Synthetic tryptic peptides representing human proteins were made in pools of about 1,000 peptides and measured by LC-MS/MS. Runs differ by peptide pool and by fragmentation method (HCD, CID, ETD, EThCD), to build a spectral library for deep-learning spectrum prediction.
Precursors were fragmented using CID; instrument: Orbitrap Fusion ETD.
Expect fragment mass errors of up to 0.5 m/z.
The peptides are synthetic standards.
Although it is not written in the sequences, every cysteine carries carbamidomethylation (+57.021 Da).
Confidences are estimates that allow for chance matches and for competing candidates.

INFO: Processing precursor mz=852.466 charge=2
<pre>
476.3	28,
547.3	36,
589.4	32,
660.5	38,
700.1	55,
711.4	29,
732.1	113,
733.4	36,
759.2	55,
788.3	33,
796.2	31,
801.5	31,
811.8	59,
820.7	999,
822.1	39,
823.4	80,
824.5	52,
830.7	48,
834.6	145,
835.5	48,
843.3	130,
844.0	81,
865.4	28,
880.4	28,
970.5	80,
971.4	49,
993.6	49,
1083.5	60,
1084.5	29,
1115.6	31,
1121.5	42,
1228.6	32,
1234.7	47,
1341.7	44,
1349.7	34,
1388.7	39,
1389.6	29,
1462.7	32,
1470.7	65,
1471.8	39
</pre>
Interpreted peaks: 476.3 y4; 589.4 y5; 711.4 b6; 732.1 y12^2; 843.3 precursor-18^2; 865.4 y7; 993.6 y8; 1115.6 b9; 1121.5 y9; 1228.6 b10; 1234.7 y10; 1341.7 b11; 1349.7 y11; 1462.7 y12; 1470.7 b12; 1471.8 b12 M+1
Candidate peptides: {"LQLDLQKM[+15.9949]ELLESK": "high"}
Mods: oxidation on M8
Calculated mass: 1702.9175 Da
Share of listed intensity explained: 26%
Bonds covered: 10 of 13
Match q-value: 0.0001
Observed mass: 1702.917 Da
Stretches of unproven order: L1-Q2, M8-E9, S13-K14